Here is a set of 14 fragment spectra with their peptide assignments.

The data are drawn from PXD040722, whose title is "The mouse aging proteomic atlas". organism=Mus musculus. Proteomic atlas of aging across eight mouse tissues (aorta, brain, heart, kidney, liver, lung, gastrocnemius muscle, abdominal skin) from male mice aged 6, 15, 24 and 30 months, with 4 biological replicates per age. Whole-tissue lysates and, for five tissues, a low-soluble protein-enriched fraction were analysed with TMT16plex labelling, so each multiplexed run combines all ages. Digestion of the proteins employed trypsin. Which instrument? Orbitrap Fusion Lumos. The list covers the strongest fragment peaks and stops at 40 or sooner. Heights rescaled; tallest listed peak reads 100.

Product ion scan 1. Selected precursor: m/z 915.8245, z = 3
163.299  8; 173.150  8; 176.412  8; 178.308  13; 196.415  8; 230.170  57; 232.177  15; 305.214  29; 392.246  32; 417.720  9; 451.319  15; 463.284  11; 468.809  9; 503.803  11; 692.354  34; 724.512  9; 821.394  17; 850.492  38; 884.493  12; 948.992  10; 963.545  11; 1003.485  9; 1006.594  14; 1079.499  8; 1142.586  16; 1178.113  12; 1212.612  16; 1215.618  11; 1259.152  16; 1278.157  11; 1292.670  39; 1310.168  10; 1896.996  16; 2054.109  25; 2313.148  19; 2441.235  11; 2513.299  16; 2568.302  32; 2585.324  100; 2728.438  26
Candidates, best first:
1) [TMTpro]-SAGGDENK[TMTpro]ENERPSAGSK[TMTpro]	strong
Mass error: +0.2 ppm | Explained intensity: 29% | Organism: Mus musculus | Measured neutral mass: 2744.452 Da
Fragment ions:
305.21 cleaved tag
392.25 b1
451.32 y1
463.28 b2
503.80 y7++
692.35 b5
821.39 b6
850.49 y6
1006.59 y7
2054.11 y13

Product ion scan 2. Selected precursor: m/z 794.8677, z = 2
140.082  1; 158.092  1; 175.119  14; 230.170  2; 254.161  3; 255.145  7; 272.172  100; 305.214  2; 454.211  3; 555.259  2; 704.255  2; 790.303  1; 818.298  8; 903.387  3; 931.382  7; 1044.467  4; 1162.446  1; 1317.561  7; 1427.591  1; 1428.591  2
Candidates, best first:
1) [+304.2071]-C[+45.9877]TC[+45.9877]NLLGTDPR	strong
Organism: Mus musculus | Measured neutral mass: 1587.721 Da
Fragment ions:
158.09 y1-NH3
175.12 y1
254.16 y2-H2O
255.15 y2-NH3
272.17 y2
305.21 cleaved tag
454.21 b1
555.26 b2
704.26 b3
790.30 a4
818.30 b4
903.39 a5
931.38 b5
1044.47 b6
1317.56 b9

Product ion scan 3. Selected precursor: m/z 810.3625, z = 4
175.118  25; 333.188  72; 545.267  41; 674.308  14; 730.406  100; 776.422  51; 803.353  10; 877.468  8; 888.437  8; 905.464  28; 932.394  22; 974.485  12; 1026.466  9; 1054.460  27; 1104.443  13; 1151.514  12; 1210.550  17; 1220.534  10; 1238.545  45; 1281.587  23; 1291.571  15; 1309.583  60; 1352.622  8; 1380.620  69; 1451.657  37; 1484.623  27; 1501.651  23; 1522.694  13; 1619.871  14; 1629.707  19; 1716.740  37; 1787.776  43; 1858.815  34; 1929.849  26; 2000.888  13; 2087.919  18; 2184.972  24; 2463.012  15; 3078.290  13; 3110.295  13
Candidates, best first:
1) [+304.2071]-RAEDEC[+45.9877]PSAAAASGAPGSRGDEEEPDSAR	strong
Organism: Mus musculus | Measured neutral mass: 3237.421 Da
Fragment ions:
175.12 y1
333.19 y3
545.27 y5
674.31 y6
776.42 b4
803.35 y7
877.47 a5
888.44 b5-NH3
905.46 b5
932.39 y8
1026.47 a6
1054.46 b6
1104.44 y10
1151.51 b7
1210.55 a8
1220.53 b8-H2O
1238.55 b8
1281.59 a9
1291.57 b9-H2O
1309.58 b9
1352.62 a10
1380.62 b10
1451.66 b11
1484.62 y14-NH3
1501.65 y14
1522.69 b12
1629.71 y16
1716.74 y17
1787.78 y18
1858.82 y19
1929.85 y20
2000.89 y21
2087.92 y22
2184.97 y23
2463.01 y25

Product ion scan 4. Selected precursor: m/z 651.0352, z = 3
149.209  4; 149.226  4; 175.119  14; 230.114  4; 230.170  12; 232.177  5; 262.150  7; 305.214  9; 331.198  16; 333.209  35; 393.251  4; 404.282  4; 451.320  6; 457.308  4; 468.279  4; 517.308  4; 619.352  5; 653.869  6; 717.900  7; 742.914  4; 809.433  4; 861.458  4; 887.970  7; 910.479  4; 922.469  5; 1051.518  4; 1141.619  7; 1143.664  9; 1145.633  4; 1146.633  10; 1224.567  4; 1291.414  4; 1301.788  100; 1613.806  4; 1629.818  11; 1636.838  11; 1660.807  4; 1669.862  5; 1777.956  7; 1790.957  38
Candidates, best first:
1) [TMTpro]-YK[TMTpro]ENYQTQLR	strong
Mass error: +0.9 ppm | Explained intensity: 16% | Organism: Mus musculus | Measured neutral mass: 1950.084 Da
Fragment ions:
175.12 y1
305.21 cleaved tag
468.28 b1
517.31 y4
653.87 b5++
717.90 b6++
922.47 y7
1051.52 y8
1143.66 b4

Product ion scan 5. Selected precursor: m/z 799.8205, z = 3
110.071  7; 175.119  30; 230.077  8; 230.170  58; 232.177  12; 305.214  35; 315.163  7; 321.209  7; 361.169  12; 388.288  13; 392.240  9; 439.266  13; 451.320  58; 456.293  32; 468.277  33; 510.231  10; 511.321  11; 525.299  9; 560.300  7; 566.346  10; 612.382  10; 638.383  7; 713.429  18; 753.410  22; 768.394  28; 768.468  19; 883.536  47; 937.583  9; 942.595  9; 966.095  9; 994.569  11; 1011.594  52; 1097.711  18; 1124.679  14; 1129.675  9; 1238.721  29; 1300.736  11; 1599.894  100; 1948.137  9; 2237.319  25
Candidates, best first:
1) [TMTpro]-YGIDK[TMTpro]DK[TMTpro]VDK[TMTpro]	very strong
Mass error: -1.0 ppm | Explained intensity: 24% | Organism: Mus musculus | Measured neutral mass: 2396.440 Da
Fragment ions:
305.21 cleaved tag
451.32 y1
468.28 b1
525.30 b2
566.35 y2
638.38 b3
753.41 b4
1097.71 y4
1300.74 b6

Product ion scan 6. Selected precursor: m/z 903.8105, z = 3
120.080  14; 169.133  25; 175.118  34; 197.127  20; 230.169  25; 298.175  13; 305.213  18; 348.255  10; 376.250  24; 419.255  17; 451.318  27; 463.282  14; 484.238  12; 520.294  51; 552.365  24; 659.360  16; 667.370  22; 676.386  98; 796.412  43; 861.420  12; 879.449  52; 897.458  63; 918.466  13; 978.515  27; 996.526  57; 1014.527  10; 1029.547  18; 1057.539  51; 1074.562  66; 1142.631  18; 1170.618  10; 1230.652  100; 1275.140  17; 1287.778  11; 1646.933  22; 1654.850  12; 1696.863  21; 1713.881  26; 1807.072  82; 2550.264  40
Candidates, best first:
1) [TMTpro]-NTFETVPVTADGVPVSDRPFTR	strong
Mass error: +0.1 ppm | Explained intensity: 65% | Organism: Mus musculus | Measured neutral mass: 2708.410 Da
Fragment ions:
120.08 imm. F
169.13 VP-CO internal
175.12 y1
197.13 VP internal
298.18 TVP internal
305.21 cleaved tag
419.26 b1
484.24 PVTAD internal
659.36 y5-NH3
667.37 b3
676.39 y5
796.41 b4
861.42 y7-NH3
879.45 b5-H2O
897.46 b5
978.52 b6-H2O
996.53 b6
1057.54 y9-NH3
1074.56 y9
1230.65 y11
1696.86 y16-NH3
1713.88 y16

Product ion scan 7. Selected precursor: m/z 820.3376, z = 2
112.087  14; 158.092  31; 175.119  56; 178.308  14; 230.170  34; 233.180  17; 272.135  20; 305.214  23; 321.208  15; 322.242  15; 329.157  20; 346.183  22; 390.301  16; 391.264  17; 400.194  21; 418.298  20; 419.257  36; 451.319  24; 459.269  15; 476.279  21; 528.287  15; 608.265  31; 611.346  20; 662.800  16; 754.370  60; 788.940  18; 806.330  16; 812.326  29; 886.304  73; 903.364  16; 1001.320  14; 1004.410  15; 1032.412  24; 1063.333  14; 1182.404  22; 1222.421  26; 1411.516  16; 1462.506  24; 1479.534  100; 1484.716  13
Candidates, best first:
1) [+304.2071]-NGYDC[+45.9877]EC[+45.9877]LGGGR	strong
Organism: Mus musculus | Measured neutral mass: 1638.661 Da
Fragment ions:
112.09 imm. R-NH3
158.09 y1-NH3
175.12 y1
272.14 y3-NH3
305.21 cleaved tag
329.16 y4-NH3
346.18 y4
391.26 a1
419.26 b1
459.27 y5
476.28 b2
608.27 y6
611.35 a3
754.37 b4
886.30 y8
903.36 b5
1001.32 y9
1004.41 a6
1032.41 b6

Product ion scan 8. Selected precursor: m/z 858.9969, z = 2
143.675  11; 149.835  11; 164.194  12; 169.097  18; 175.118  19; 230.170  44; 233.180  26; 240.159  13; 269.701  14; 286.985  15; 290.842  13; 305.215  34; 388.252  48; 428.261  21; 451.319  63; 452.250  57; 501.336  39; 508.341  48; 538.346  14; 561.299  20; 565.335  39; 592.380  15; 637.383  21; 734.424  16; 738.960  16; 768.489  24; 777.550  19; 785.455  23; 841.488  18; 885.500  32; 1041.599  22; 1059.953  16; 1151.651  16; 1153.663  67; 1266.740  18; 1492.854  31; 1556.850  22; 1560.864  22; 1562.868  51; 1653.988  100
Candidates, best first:
1) [TMTpro]-M[Oxidation]LPAVTFEGK[TMTpro]	very strong
Mass error: +0.9 ppm | Explained intensity: 32% | Organism: Mus musculus | Measured neutral mass: 1715.979 Da
Fragment ions:
305.22 cleaved tag
451.32 y1
452.25 b1
501.34 b2-CH4SO
508.34 y2
565.34 b2
637.38 y3
768.49 b5-CH4SO
885.50 y5

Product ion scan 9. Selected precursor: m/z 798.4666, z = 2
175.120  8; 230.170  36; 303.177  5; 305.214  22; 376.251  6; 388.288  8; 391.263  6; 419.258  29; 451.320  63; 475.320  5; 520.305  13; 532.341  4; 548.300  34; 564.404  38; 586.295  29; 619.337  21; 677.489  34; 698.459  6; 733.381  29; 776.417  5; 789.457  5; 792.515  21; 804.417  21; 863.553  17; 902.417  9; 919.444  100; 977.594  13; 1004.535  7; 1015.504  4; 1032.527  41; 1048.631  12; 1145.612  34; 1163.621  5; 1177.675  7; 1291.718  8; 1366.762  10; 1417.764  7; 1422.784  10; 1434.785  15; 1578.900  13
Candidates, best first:
1) [TMTpro]-NEANADILK[TMTpro]	very strong
Mass error: +0.7 ppm | Explained intensity: 77% | Organism: Mus musculus | Measured neutral mass: 1594.919 Da
Fragment ions:
305.21 cleaved tag
391.26 a1
419.26 b1
451.32 y1
520.31 a2
548.30 b2
564.40 y2
619.34 b3
677.49 y3
733.38 b4
776.42 a5
789.46 prec-H2O++
792.52 y4
804.42 b5
863.55 y5
902.42 b6-NH3
919.44 b6
977.59 y6
1004.54 a7
1015.50 b7-NH3
1032.53 b7
1048.63 y7
1145.61 b8
1177.68 y8

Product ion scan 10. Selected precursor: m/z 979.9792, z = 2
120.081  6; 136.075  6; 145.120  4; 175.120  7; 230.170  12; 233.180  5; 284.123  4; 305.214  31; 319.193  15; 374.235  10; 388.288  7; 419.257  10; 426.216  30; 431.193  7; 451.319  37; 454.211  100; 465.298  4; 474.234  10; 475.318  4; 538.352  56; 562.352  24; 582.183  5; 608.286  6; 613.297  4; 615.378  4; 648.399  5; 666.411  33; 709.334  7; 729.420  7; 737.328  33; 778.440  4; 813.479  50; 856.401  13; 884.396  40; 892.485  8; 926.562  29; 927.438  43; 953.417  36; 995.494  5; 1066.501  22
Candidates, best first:
1) [+304.2071]-C[+45.9877]PGEFC[+45.9877]LFQSK[+304.2071]	strong
Organism: Mus musculus | Measured neutral mass: 1957.944 Da
Fragment ions:
120.08 imm. F
284.12 PGE internal
305.21 cleaved tag
426.22 a1
431.19 PGEF internal
451.32 y1
454.21 b1
538.35 y2
608.29 b3
648.40 y3-H2O
666.41 y3
709.33 a4
737.33 b4
813.48 y4
856.40 a5
884.40 b5
926.56 y5

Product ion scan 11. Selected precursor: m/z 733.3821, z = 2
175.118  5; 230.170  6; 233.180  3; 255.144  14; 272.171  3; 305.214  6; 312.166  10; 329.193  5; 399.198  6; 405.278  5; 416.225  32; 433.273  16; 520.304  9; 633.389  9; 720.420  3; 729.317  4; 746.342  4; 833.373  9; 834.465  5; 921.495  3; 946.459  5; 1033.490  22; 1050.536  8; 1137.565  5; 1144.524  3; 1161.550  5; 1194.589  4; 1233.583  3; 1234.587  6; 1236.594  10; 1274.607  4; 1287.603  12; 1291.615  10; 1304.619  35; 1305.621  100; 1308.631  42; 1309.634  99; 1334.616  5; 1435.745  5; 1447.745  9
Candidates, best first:
1) [TMTpro]-QSISNSESGPR	very strong
Mass error: +0.2 ppm | Explained intensity: 35% | Organism: Mus musculus | Measured neutral mass: 1464.750 Da
Fragment ions:
175.12 y1
255.14 y2-NH3
272.17 y2
305.21 cleaved tag
312.17 y3-NH3
329.19 y3
399.20 y4-NH3
405.28 a1
416.23 y4
433.27 b1
520.30 b2
633.39 b3
720.42 b4
729.32 y7-NH3
746.34 y7
833.37 y8
834.47 b5
921.50 b6
946.46 y9
1033.49 y10
1050.54 b7
1137.57 b8
1194.59 b9
1274.61 b10-NH3

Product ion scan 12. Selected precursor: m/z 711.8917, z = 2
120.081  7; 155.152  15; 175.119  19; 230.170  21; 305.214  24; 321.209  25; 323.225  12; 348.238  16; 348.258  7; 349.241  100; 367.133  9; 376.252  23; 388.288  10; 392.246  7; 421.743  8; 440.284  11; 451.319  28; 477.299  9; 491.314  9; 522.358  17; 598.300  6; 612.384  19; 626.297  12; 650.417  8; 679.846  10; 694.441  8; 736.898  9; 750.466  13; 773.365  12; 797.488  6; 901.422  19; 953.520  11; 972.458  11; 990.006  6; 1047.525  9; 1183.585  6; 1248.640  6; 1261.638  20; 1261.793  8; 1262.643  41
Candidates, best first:
1) [+304.2071]-ATC[+45.9877]FQAK[+304.2071]	strong
Organism: Mus musculus | Measured neutral mass: 1421.769 Da
Fragment ions:
120.08 imm. F
305.21 cleaved tag
348.26 a1
376.25 b1
451.32 y1
477.30 b2
522.36 y2
598.30 a3
626.30 b3
650.42 y3
773.37 b4
797.49 y4
901.42 b5
972.46 b6
1047.53 y6

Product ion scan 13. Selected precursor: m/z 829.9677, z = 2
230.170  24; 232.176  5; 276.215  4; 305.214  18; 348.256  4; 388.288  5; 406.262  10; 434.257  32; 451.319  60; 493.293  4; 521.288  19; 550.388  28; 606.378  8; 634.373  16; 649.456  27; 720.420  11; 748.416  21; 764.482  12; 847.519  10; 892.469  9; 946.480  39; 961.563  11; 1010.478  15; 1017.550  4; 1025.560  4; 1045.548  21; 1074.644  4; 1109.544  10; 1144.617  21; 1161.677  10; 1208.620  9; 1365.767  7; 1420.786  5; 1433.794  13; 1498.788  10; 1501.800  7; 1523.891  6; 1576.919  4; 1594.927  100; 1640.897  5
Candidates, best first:
1) [TMTpro]-ESLNM[Oxidation]DVVK[TMTpro]	very strong
Mass error: +0.1 ppm | Explained intensity: 67% | Organism: Mus musculus | Measured neutral mass: 1657.921 Da
Fragment ions:
305.21 cleaved tag
406.26 a1
434.26 b1
451.32 y1
493.29 a2
521.29 b2
550.39 y2
606.38 a3
634.37 b3
649.46 y3
720.42 a4
748.42 b4
764.48 y4
847.52 y5-CH4SO
946.48 b6-CH4SO
961.56 y6-CH4SO
1010.48 b6
1025.56 y6
1045.55 b7-CH4SO
1074.64 y7-CH4SO
1109.54 b7
1144.62 b8-CH4SO
1161.68 y8-CH4SO
1208.62 b8

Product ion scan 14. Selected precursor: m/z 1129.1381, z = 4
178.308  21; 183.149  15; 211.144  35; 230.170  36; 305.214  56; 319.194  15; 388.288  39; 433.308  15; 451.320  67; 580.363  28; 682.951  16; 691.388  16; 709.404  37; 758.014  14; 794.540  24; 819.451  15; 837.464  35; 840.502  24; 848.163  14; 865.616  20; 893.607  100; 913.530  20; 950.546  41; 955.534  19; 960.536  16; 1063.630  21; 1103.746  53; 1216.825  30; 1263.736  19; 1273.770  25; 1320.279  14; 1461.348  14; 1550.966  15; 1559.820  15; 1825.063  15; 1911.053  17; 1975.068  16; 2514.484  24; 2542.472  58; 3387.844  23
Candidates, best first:
1) [TMTpro]-K[TMTpro]GVPIIFADELDDSK[TMTpro]PPPSSSM[Oxidation]PLILQEEK[TMTpro]	strong
Mass error: +1.1 ppm | Explained intensity: 58% | Organism: Mus musculus | Measured neutral mass: 4512.523 Da
Fragment ions:
183.15 PI-CO internal
211.14 PI internal
305.21 cleaved tag
433.31 y1-H2O
451.32 y1
580.36 y2
691.39 y3-H2O
709.40 y3
794.54 b2
819.45 y4-H2O
837.46 y4
865.62 a3
893.61 b3
950.55 y5
1063.63 y6
1103.75 b5
1216.83 b6
1273.77 y8